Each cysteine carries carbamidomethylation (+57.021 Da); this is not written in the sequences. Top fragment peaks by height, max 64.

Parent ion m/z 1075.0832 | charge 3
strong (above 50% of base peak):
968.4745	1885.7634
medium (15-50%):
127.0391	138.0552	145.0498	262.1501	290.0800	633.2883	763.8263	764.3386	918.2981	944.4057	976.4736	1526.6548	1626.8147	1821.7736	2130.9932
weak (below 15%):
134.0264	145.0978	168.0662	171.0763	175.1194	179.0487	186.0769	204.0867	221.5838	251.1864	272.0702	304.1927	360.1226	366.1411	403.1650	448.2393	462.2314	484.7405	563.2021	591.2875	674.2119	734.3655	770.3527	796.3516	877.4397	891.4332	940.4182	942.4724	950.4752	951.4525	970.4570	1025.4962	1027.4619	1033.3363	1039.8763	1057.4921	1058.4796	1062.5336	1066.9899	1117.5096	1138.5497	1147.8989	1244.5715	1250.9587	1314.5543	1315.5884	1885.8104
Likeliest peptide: CQ[Deamidated]LCECSGNIDP[Oxidation]MDPDACDPHTGQCLR (low); CQ[Deamidated]LCECSGNIDPM[Oxidation]DPDACDPHTGQCLR (low)
Positional isomers that this scan does not fully resolve.
Protein match: Laminin subunit beta-2 (LAMB2, P55268) | Position in protein: 983-1009 | Species: Homo sapiens | Precursor neutral mass: 3222.228 Da
Assignments (best match): 968.4745 is y8, 1885.7634 is y16, 1526.6548 is y13, 290.0800 is b2, 763.8263 is y13^2+, 734.3655 is y6, 484.7405 is y8^2+, 1314.5543 is y11, 175.1194 is y1, 403.1650 is b3, 360.1226 is internal DP[Oxidation]M, 563.2021 is b4, 950.4752 is y8-18, 448.2393 is y3, 272.0702 is b2-18, 951.4525 is y8-17

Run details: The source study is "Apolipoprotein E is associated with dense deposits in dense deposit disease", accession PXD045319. Sampled organism(s): Homo sapiens. Conditions of this sample: material: laser-microdissected glomeruli (FFPE kidney biopsy). Protease used: trypsin.